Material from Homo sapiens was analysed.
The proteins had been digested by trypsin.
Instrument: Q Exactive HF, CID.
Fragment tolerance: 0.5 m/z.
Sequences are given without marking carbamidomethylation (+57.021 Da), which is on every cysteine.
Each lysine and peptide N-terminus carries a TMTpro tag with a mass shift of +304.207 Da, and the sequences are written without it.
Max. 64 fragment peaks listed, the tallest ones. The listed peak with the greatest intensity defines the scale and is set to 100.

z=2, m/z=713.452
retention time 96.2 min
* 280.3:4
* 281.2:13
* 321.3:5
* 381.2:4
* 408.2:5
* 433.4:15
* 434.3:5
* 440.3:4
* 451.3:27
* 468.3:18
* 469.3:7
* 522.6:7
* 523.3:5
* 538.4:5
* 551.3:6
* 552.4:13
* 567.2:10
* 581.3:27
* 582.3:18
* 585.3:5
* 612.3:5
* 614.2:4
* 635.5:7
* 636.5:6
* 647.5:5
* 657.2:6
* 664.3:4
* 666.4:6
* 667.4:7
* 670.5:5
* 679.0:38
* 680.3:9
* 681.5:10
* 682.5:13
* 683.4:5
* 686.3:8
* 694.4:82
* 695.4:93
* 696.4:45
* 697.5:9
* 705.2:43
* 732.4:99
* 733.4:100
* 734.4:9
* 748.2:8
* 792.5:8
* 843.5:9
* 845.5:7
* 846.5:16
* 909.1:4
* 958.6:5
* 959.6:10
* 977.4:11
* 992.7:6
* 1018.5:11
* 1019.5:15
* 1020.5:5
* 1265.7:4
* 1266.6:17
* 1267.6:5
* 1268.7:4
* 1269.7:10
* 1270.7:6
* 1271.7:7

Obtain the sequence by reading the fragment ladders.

For the precursor at m/z 713.452 in charge state 2+, the neutral mass is 1424.889 Da.

The y ladder begins at 19.018 (water plus a proton) and is read from the C-terminus:
y1 451.3: +432.3 = K(+304.21)
y2 538.4: +87.1 = S
y3 635.5: +97.1 = P
y4 732.4: +96.9 = P
y5 845.5: +113.1 = L/I
From the final y ion to the whole peptide (MH+): 580.4 = perhaps E + F, or E + M(+15.99), or L/I + Y, after taking off the terminal +304.21 (order unknown)

Reading the b ions from the N-terminus, with a proton (1.007) as the start:
b1 468.3: +467.3 = Y with the terminal +304.21
b2 581.3: +113.0 = L/I
b3 694.4: +113.1 = L/I

YLLPPSK is the matched peptide, and its calculated mass is 1424.889 Da. These steps cannot tell L from I.

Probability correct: 98%
What each peak is: 433.4 (y1-H2O), 440.3 (a1), 451.3 (y1), 468.3 (b1), 469.3 (b1 isotope), 538.4 (y2), 581.3 (b2), 635.5 (y3), 666.4 (a3), 694.4 (b3), 732.4 (y4), 845.5 (y5)